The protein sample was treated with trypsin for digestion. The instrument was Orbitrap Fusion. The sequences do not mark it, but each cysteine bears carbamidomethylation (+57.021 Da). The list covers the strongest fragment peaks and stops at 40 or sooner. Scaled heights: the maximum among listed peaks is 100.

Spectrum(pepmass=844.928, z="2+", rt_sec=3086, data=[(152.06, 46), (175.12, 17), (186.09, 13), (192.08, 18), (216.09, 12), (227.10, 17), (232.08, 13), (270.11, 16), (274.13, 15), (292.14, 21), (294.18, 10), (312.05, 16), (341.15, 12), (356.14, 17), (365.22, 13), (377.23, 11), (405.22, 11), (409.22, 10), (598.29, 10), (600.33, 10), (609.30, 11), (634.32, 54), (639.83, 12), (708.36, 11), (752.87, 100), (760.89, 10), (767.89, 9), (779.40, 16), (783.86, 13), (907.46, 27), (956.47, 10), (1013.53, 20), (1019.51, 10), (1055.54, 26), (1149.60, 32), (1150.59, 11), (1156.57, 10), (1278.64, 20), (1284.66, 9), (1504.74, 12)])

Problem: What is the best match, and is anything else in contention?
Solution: GPHLQHTGQVPGDAFK
Certainty: 0.99

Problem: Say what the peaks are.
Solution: PGD internal at 270.11; b3-H2O at 274.13; b3 at 292.14; y2 at 294.18; PGDA internal at 341.15; y3 at 365.22; a4 at 377.23; b4 at 405.22; y6 at 634.32; y14^2 at 767.89; b9 at 956.47; y10 at 1019.51; b10 at 1055.54; y11 at 1156.57

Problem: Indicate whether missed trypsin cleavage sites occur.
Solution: No, none.

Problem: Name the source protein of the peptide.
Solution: Threonine--tRNA ligase (thrS, Q5LTX8, Ruegeria pomeroyi), residues 186 to 201.

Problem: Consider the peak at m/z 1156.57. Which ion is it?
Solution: m/z 1156.57, ion y11, the last 11 residues (HTGQVPGDAFK), charge 1+.

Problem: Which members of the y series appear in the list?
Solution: y2, y3, y6, y10, y11 and y14.